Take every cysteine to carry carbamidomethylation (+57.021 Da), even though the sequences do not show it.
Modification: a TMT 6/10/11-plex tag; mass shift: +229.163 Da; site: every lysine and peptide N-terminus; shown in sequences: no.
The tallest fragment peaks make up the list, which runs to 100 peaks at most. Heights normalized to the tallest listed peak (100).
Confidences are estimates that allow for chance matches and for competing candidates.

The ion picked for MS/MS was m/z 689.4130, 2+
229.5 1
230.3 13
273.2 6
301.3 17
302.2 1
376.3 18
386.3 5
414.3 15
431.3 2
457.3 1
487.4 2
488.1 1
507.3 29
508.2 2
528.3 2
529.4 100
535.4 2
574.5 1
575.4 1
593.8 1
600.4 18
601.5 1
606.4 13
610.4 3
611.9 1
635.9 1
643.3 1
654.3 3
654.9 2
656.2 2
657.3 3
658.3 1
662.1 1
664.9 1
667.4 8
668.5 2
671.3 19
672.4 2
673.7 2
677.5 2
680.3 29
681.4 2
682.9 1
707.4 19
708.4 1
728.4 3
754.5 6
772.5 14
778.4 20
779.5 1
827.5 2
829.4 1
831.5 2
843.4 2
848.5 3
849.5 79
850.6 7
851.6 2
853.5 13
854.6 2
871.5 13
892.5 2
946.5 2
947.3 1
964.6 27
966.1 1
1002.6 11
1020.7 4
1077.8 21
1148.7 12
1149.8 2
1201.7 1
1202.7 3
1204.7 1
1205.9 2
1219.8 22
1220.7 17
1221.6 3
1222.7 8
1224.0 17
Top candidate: AIDAATVMK [99%]
Mods: only the fixed ones
Elemental formula: C55[13C]8H110N12[15N]2O17S
Calculated monoisotopic mass: 1376.8103 Da
Explained intensity: 74%
From protein: Carboxylesterase family protein (PAPYR_9605, A0ABQ8U7Z7)
Location: 336-344
Order not shown by the fragments: none
Fragment ions: a1 at 273.2, b1 at 301.3, y1 at 376.3, a2 at 386.3, b2 at 414.3, y2 at 507.3, y2 13C at 508.2, b3 at 529.4, b4 at 600.4, b4 13C at 601.5, y3 at 606.4, b5 at 671.3, b5 13C at 672.4, parent-H2O²⁺ at 680.3, y4 at 707.4, y4 13C at 708.4, b6-H2O at 754.5, b6 at 772.5, y5 at 778.4, y5 13C at 779.5, y6-H2O at 831.5, y6 at 849.5, y6 13C at 850.6, b7-H2O at 853.5, b7-H2O 13C at 854.6, b7 at 871.5, y7 at 964.6, b8 at 1002.6, y8 at 1077.8

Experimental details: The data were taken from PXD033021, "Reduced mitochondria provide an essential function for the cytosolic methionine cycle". The sample is from Paratrimastix pyriformis. Recorded for this sample: material: cells; tmt channels: differential centrifugation subcellular fractions (LOPIT). Protease used: trypsin. The measurements used Orbitrap Fusion as the mass spectrometer and CID for fragmentation. Fragment tolerance: 0.5 m/z.